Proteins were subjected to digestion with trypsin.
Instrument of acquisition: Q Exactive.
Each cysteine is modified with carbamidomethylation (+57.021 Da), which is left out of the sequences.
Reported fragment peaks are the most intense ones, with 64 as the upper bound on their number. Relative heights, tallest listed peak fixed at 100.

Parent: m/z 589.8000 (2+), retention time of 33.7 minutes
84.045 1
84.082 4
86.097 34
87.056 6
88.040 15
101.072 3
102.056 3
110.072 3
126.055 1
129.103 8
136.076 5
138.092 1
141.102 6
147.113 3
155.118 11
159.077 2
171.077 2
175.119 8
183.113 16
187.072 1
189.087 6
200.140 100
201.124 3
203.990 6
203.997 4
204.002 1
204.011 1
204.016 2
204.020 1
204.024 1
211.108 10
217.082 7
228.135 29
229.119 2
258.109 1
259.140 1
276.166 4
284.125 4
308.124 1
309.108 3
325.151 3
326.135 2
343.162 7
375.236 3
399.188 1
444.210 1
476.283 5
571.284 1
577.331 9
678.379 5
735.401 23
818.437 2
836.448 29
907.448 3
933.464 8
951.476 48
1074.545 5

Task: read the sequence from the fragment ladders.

In neutral form, the 2+ precursor at m/z 589.8000 has a mass of 1177.585 Da.

The y series goes from the C-terminus, and its starting value is water plus a proton (19.018):
y1 175.119: +156.101 = R
y2 276.166: +101.047 = T
y3 375.236: +99.070 = V
y4 476.283: +101.047 = T
y5 577.331: +101.048 = T
y6 678.379: +101.048 = T
y7 735.401: +57.022 = G
y8 836.448: +101.047 = T
y9 951.476: +115.028 = D
The last y ion falls 227.12 short of MH+, which corresponds to a gap consistent with L/I + N, or Q + V

b ions, from the N-terminus, starting at a proton (1.007):
b2 228.135: +227.128 = a gap consistent with A + R, or L/I + N, or Q + V
b3 343.162: +115.027 = D
b4 444.210: +101.048 = T

From these steps alone: [227.128]DTGTTTVTR.

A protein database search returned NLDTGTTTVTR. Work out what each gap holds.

227.128: NL, 227.127 by calculation
Whole peptide: calculated 1177.594 Da, measured 1177.585.

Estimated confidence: 90%
Interpreted peaks: Imm-L/I (86.097) | a1 (87.056) | Imm-D (88.040) | int TG (159.077) | y1 (175.119) | int TV-18 (183.113) | int DT-28 (189.087) | a2 (200.140) | int TV (201.124) | b2-17 (211.108) | int DT (217.082) | b2 (228.135) | int LD (229.119) | y2-17 (259.140) | y2 (276.166) | b3-18 (325.151) | b3-17 (326.135) | b3 (343.162) | y3 (375.236) | b4 (444.210) | y4 (476.283) | y5 (577.331) | y6 (678.379) | y7 (735.401) | y8-18 (818.437) | y8 (836.448) | y9-18 (933.464) | y9 (951.476)